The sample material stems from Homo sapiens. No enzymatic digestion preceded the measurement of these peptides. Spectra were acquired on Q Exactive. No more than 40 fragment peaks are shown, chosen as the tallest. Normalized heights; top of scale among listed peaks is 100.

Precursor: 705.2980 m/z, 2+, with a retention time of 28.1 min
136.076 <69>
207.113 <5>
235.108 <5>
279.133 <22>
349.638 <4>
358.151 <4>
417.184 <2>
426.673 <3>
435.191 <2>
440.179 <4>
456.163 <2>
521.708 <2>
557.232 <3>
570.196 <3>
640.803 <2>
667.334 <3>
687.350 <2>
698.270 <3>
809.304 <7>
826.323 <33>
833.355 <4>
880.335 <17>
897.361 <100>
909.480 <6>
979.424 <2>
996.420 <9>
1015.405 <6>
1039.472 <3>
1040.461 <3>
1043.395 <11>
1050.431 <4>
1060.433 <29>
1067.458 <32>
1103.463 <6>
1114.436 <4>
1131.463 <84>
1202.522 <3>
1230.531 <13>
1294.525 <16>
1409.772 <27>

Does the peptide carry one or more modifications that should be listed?
Reportable modification: yes; oxidation on M4.

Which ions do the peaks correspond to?
279.133 y2; 456.163 b4; 698.270 b6; 349.638 b6 2+; 826.323 b7; 897.361 b8; 1060.433 b9; 1131.463 b10; 1294.525 b11; 809.304 b7-NH3; 880.335 b8-NH3; 440.179 b8-H2O 2+; 1043.395 b9-NH3; 521.708 b9-H2O 2+; 1067.458 b10-CH4SO; 1114.436 b10-NH3; 557.232 b10-H2O 2+; 1230.531 b11-CH4SO; 1103.463 a10; 207.113 int. AY-CO; 235.108 int. AY; 136.076 Y immonium

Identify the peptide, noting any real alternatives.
{"HNGM(+15.99)NQQAYAYP": 0.99}